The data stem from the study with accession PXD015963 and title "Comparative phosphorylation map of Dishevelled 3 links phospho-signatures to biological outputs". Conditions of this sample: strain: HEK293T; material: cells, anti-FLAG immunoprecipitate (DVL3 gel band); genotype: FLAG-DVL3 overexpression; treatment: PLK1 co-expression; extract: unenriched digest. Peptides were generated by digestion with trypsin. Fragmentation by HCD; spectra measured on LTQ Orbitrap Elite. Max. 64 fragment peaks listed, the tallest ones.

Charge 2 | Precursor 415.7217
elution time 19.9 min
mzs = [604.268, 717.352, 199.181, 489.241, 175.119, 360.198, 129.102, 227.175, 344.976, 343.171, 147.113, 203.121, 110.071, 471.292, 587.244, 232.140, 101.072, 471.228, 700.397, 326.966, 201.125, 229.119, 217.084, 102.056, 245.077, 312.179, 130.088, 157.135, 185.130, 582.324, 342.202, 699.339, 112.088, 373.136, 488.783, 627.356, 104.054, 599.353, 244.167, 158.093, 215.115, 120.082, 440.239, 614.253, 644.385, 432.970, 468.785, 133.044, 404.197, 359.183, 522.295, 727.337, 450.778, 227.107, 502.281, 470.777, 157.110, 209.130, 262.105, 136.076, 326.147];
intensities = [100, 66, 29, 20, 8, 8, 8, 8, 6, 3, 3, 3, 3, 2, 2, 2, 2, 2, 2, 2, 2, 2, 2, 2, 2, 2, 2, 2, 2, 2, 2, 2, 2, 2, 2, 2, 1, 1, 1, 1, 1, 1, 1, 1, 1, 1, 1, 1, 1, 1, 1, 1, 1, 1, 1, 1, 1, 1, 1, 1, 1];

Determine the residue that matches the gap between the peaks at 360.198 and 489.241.
Between the peaks lies a gap of 129.043, matching glutamate (E), for which the residue mass is 129.043.

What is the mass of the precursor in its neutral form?
In daltons, 829.429, from (m/z − 1.00728) × 2.

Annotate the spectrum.
y1 175.119, y2 232.140, y3 360.198, y4 489.241, y5 604.268, y6 717.352, y6^2 359.183, b2 227.175, b3 342.202, y1-H2O 157.110, y1-NH3 158.093, y2-NH3 215.115, y3-NH3 343.171, y4-H2O 471.228, y5-NH3 587.244, y6-H2O 699.339, a2 199.181, LD-CO internal 201.125, LD internal 229.119, DE internal 245.077, DEQ internal 373.136, imm. Q 101.072, imm. E 102.056, imm. R-NH3 112.088

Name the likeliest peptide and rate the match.
ILDEQGR, 0.99